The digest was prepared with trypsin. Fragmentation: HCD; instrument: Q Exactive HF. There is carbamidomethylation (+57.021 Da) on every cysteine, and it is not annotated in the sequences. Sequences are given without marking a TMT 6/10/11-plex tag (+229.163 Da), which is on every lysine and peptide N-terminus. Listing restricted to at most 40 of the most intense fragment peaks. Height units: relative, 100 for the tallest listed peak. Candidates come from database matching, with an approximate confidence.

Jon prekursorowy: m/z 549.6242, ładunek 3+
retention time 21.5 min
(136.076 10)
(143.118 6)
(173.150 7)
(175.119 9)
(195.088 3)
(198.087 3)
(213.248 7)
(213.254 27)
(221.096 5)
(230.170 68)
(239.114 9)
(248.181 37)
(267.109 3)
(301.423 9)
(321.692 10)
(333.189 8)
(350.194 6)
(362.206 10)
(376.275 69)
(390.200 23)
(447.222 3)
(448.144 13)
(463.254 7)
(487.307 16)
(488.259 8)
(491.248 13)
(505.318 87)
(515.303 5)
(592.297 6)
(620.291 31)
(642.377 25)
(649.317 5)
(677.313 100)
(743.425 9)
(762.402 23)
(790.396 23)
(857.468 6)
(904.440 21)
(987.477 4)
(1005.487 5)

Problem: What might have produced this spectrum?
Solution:
  CTEGINTHEK, probability 99%

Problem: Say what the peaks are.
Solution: tag ion at 230.170; internal TH at 239.114; internal HE at 267.109; y3++ at 321.692; a1 at 362.206; y1 at 376.275; b1 at 390.200; a2 at 463.254; y2-H2O at 487.307; b2 at 491.248; y2 at 505.318; a3 at 592.297; b3 at 620.291; y3 at 642.377; a4 at 649.317; b4 at 677.313; y4 at 743.425; a5 at 762.402; b5 at 790.396; y5 at 857.468; b6 at 904.440; b7-H2O at 987.477; b7 at 1005.487

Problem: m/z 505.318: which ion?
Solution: m/z 505.318: y2, the last 2 residues (EK), charge 1+.

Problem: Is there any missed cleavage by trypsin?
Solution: No.

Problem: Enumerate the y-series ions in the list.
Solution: y1, y2, y3, y4 and y5.

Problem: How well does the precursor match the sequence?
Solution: The computed m/z is 549.6239; the error is therefore +0.5 ppm.